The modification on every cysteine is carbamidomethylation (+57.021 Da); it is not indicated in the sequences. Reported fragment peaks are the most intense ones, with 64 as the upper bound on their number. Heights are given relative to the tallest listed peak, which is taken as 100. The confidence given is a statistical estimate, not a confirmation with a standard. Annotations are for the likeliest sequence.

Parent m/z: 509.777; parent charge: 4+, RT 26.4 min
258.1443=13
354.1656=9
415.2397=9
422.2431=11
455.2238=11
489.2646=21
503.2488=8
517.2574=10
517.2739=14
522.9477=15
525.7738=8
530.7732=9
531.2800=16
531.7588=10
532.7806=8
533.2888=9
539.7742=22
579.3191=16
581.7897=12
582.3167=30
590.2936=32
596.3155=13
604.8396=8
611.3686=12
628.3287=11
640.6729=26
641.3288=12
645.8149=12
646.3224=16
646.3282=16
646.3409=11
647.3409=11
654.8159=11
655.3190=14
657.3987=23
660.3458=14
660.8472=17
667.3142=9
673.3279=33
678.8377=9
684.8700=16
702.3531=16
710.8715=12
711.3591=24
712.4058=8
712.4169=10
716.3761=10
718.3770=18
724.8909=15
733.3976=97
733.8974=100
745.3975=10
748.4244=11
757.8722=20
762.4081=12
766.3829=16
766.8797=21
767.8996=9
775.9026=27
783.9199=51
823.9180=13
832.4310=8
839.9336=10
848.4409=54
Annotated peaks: 718.3770 (y6), 628.3287 (y10++), 684.8700 (y11++ +I), 733.3976 (y12++ +P), 489.2646 (y12+++), 783.9199 (y13++ +T), 522.9477 (y13+++), 848.4409 (y14++ +E), 646.3409 (y16+++ +QI), 767.8996 (b13++), 258.1443 (y2-NH3), 724.8909 (y12-NH3++), 839.9336 (y14-NH3++), 748.4244 (int(PIRPFH)), 733.8974 (y12++ isotope)
Sequence: VQIETPIRPFHESNLQK
Match confidence: almost certain, 99%
Chemical formula: C91H146N26O27
Theoretical neutral mass: 2035.0851 Da
Neutral mass: 2035.079 Da

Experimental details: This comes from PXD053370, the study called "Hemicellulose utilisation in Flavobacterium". Sample from Flavobacterium sp. F52. The sample: strain: DSM2064 (UW101); material: whole cells; medium: minimal A medium with xyloglucan. The protease used was trypsin. Which instrument? Orbitrap Fusion.